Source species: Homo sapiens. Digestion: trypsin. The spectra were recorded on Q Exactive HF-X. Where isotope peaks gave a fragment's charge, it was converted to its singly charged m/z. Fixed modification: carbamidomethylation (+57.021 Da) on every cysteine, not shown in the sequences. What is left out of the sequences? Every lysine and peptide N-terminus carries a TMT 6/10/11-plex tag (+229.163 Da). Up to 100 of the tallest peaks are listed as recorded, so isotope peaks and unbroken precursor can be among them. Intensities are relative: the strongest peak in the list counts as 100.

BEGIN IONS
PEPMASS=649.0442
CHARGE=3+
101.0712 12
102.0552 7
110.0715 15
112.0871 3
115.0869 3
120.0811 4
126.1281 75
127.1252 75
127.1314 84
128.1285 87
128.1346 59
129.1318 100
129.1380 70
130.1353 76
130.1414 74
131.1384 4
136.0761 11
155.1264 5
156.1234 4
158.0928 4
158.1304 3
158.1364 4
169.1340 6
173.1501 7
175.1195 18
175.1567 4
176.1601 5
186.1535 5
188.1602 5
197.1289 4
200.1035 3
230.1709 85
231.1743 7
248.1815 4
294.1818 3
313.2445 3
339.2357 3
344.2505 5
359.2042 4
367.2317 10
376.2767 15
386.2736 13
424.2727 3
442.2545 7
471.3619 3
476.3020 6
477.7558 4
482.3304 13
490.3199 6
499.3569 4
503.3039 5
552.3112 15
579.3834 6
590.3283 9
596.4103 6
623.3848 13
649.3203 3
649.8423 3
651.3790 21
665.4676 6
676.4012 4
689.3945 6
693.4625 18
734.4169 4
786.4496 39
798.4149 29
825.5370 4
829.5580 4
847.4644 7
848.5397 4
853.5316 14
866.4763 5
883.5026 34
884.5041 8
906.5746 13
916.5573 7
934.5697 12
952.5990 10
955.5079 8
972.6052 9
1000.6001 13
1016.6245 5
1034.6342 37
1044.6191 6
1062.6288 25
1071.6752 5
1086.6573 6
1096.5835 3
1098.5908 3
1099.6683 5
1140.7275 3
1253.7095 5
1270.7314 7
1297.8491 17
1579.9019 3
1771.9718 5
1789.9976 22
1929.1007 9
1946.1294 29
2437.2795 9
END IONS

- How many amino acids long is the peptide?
  Peptide length = 16 residues.

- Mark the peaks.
  175.1195 y1 +R
590.3283 y5
689.3945 y6 +V
786.4496 y7 +P
883.5026 y8 +P
442.2545 y8 2+
1098.5908 y10 +SQ
386.2736 b1 +R
499.3569 b2 +I
596.4103 b3 +P
693.4625 b4 +P
424.2727 b6 2+ +PG
934.5697 b7 +S
1062.6288 b8 +Q
158.0928 y1-NH3
866.4763 y8-NH3
482.3304 b2-NH3
579.3834 b3-NH3
916.5573 b7-H2O
1044.6191 b8-H2O
471.3619 a2
665.4676 a4
906.5746 a7
1034.6342 a8
294.1818 int PPV
101.0712 Imm-Q
112.0871 Imm-R-NH3
230.1709 tag ion
126.1281 reporter
127.1252 reporter
127.1314 reporter
128.1285 reporter
128.1346 reporter
129.1318 reporter
129.1380 reporter
130.1353 reporter
130.1414 reporter
131.1384 reporter
231.1743 tag ion isotope
884.5041 y8 isotope

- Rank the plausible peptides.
  1. RIPPPGSQPPVLNTSR [0.99]